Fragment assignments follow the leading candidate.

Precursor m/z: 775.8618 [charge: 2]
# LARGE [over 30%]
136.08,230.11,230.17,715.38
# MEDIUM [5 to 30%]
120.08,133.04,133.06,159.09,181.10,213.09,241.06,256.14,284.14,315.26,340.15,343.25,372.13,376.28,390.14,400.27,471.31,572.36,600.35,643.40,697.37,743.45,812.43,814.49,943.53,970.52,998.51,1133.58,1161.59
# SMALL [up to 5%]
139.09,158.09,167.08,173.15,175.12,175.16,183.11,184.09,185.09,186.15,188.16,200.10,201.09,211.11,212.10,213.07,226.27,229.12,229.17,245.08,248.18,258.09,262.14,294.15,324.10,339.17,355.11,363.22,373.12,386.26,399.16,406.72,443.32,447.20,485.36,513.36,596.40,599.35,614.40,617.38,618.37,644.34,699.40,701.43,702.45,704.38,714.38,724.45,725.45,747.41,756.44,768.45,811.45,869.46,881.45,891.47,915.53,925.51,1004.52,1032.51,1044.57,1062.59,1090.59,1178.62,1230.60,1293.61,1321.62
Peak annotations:
133.06  y1 +N
230.11  y2 +P
390.14  y3 +C(cam)
343.25  b1 +(tmt)-L
400.27  b2 +G
471.31  b3 +A
600.35  b4 +E
715.38  b5 +D
812.43  b6 +P
998.51  b7 +W
1321.62  b9 +YC(cam)
212.10  y2-H2O
213.09  y2-NH3
372.13  y3-H2O
373.12  y3-NH3
697.37  b5-H2O
315.26  a1
443.32  a3
572.36  a4
970.52  a7
1293.61  a9
201.09  internal-AE
245.08  internal-ED
256.14  internal-PW-CO
258.09  internal-C(cam)P
284.14  internal-PW
324.10  internal-YC(cam)
399.16  internal-DPW
447.20  internal-PWY
133.04  imm C(cam)
136.08  imm Y
159.09  imm W
230.17  whole tag
Candidates:
* (tmt)-LGAEDPWYC(cam)PN - 0.99
Mods: a TMT 6/10/11-plex tag on the N-terminus and carbamidomethylation on C9
Error: +1.0 ppm
Matched intensity: 70%
From protein: Ubiquitin carboxyl-terminal hydrolase 15 (USP15, Q9Y4E8)
Position in protein: 801-811
Protein's organism: Homo sapiens
Termini: one end was not made by the enzyme
Order not shown by the fragments: none

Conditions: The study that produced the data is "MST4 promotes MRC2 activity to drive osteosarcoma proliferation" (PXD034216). In terms of species, the sample is from Homo sapiens. Recorded for this sample: strain: SaOS-2; material: osteosarcoma cells; tmt mix: MST4 overexpression and empty vector control, three replicates each. Proteins were digested with trypsin. Note that the data were acquired on Orbitrap Fusion with HCD fragmentation.